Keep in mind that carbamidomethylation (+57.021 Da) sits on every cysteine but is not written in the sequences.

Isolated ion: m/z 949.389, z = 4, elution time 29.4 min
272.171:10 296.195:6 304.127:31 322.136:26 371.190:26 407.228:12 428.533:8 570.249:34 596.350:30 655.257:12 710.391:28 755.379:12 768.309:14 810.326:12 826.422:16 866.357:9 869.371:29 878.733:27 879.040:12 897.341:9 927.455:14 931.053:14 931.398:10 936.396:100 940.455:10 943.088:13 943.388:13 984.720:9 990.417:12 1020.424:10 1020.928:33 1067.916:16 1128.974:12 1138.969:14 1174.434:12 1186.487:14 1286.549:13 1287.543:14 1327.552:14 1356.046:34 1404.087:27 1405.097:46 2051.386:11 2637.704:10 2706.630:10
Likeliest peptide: not identified
Measured neutral mass: 3793.527 Da

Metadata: In terms of species, the sample is from Homo sapiens. Experimental condition: material: urine; time: within 72 hours of birth; extract: MStern Blotting tryptic digest. The protein sample was treated with trypsin for digestion. Fragmentation by HCD; spectra measured on Q Exactive.